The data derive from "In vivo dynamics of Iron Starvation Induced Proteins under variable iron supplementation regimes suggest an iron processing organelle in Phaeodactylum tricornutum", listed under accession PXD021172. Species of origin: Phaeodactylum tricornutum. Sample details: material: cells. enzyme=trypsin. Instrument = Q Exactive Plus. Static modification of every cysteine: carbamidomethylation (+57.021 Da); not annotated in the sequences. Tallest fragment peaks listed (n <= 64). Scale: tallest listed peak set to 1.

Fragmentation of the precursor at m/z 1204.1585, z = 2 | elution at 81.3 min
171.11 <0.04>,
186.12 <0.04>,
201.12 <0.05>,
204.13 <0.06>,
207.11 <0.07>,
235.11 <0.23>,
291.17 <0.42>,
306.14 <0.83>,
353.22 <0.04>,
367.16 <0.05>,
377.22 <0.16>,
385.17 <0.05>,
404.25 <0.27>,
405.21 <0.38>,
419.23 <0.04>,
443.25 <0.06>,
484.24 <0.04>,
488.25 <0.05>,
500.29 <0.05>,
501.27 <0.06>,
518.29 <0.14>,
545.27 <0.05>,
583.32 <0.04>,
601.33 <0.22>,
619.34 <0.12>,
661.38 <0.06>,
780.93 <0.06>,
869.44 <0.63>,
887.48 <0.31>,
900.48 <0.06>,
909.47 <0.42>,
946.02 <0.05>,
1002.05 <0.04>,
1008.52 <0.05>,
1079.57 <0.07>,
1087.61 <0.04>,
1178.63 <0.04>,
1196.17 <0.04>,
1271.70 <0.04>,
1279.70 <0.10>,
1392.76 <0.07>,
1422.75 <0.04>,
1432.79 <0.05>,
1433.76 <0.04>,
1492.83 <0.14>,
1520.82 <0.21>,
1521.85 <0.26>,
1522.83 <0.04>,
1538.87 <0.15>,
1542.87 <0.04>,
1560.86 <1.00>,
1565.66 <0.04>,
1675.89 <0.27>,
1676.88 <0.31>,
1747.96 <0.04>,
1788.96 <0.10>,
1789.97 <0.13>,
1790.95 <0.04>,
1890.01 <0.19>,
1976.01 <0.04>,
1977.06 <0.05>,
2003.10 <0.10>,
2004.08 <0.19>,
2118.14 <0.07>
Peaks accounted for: 171.11: int AV, 186.12: y2-H2O, 201.12: int TV, 204.13: y2, 207.11: a2, 235.11: b2, 291.17: y3, 306.14: b3, 377.22: a4, 404.25: y4, 405.21: b4, 443.25: int LTLD, 500.29: b5-H2O, 518.29: b5, 601.33: b6-H2O, 619.34: b6, 661.38: y7, 780.93: y16^2, 909.47: y9, 1002.05: y20^2, 1008.52: y10, 1079.57: y11, 1178.63: y12, 1279.70: y13, 1392.76: y14, 1560.86: y16, 1675.89: y17, 1788.96: y18, 1789.97: y18 13C, 1890.01: y19, 2003.10: y20, 2004.08: b20
Sequence: SFAVLTLDPALTVAVPEGTVISGK, carrying a sodium ion in place of a proton (+21.982 Da) at an undetermined site (very likely)
Precursor neutral mass: 2406.302 Da